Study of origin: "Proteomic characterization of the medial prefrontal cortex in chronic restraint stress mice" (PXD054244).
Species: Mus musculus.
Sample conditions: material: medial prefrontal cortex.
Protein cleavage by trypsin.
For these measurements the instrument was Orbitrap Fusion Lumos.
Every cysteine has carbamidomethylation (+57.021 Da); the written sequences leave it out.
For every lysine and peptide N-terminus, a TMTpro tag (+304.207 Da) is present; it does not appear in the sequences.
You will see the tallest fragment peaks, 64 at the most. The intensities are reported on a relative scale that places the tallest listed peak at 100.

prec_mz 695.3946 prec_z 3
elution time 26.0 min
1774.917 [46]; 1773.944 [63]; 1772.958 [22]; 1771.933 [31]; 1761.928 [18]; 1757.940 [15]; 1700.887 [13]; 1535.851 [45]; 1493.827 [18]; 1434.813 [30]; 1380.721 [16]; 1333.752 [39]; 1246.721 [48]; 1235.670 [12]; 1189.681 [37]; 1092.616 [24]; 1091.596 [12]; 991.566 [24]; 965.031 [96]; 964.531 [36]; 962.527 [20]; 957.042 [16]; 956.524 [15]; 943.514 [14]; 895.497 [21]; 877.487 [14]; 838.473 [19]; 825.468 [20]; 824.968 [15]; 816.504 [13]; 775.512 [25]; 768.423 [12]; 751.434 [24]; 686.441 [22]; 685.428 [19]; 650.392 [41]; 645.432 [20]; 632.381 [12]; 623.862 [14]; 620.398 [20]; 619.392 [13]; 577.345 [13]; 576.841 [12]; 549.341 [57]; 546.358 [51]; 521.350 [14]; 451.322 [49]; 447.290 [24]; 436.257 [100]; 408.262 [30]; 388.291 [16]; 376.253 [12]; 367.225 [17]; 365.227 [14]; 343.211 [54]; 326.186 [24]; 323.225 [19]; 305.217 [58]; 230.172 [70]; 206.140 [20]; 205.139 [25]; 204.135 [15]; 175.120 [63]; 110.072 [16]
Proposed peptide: MITTSGPTSEKPAR (99%)
Modified residues: only the fixed ones | Formula: C77[13C]14H156N20[15N]4O28S | Theoretical neutral mass: 2083.1593 Da | Protein match: Mitogen-activated protein kinase kinase kinase 7 (Map3k7, Q62073) | Location: 437-450 | Taxon: Mus musculus | Residues the ladder does not order: P7-E10, P12-A13
Peak labels:
1774.917 [46] "?"; 1773.944 [63] "?"; 1772.958 [22] "?"; 1771.933 [31] "?"; 1761.928 [18] "?"; 1757.940 [15] "?"; 1700.887 [13] "?"; 1535.851 [45] "y12"; 1493.827 [18] "?"; 1434.813 [30] "y11"; 1380.721 [16] "?"; 1333.752 [39] "y10"; 1246.721 [48] "y9"; 1235.670 [12] "?"; 1189.681 [37] "y8"; 1092.616 [24] "?"; 1091.596 [12] "?"; 991.566 [24] "?"; 965.031 [96] "?"; 964.531 [36] "?"; 962.527 [20] "?"; 957.042 [16] "?"; 956.524 [15] "?"; 943.514 [14] "?"; 895.497 [21] "b6"; 877.487 [14] "b6-H2O"; 838.473 [19] "b5"; 825.468 [20] "y13^2 isotope"; 824.968 [15] "y13^2"; 816.504 [13] "?"; 775.512 [25] "y4"; 768.423 [12] "y12^2"; 751.434 [24] "b4"; 686.441 [22] "?"; 685.428 [19] "?"; 650.392 [41] "b3"; 645.432 [20] "?"; 632.381 [12] "b3-H2O"; 623.862 [14] "y9^2"; 620.398 [20] "?"; 619.392 [13] "?"; 577.345 [13] "?"; 576.841 [12] "?"; 549.341 [57] "b2"; 546.358 [51] "?"; 521.350 [14] "a2"; 451.322 [49] "?"; 447.290 [24] "?"; 436.257 [100] "b1"; 408.262 [30] "a1"; 388.291 [16] "?"; 376.253 [12] "?"; 367.225 [17] "?"; 365.227 [14] "?"; 343.211 [54] "y3"; 326.186 [24] "y3-NH3"; 323.225 [19] "?"; 305.217 [58] "tag ion"; 230.172 [70] "?"; 206.140 [20] "?"; 205.139 [25] "?"; 204.135 [15] "?"; 175.120 [63] "y1"; 110.072 [16] "?"